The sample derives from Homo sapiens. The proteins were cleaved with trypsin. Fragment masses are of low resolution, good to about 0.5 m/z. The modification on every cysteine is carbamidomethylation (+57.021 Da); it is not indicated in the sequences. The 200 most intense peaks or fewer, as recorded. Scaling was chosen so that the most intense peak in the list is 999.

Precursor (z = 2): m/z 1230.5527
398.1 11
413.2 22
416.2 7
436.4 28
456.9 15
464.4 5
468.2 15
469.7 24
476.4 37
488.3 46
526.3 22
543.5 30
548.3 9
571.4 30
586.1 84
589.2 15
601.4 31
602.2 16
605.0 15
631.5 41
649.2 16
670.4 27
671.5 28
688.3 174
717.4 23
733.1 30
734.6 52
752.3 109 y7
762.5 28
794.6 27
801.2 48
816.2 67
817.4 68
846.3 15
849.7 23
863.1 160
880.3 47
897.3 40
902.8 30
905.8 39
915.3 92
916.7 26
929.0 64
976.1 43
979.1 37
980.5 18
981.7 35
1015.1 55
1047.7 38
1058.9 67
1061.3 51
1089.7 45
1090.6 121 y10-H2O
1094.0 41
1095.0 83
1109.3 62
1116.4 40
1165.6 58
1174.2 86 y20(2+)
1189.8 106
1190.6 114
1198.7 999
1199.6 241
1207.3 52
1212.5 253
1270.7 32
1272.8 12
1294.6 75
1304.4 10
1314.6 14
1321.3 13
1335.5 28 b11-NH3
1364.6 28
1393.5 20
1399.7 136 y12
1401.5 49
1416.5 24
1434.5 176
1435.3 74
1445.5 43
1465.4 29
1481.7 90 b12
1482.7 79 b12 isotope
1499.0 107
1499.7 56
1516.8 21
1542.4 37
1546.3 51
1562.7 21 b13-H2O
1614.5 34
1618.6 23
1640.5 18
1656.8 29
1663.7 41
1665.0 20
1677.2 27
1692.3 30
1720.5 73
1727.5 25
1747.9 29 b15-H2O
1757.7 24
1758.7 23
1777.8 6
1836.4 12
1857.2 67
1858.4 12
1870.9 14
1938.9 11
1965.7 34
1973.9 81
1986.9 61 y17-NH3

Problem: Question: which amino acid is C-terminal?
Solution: Arginine, written R.

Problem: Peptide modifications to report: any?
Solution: Yes. To be listed: acetylation on the N-terminus and oxidation on M17.

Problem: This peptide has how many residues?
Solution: The peptide is 21 residues long.

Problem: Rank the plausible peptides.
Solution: [+42.0106]-AETLEFNDVYQEVKGSM[+15.9949]NDGR, probability 99%

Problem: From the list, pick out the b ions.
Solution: b12.

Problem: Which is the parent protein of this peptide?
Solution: FACT complex subunit SSRP1 (SSRP1, Q08945), residues 2 to 22.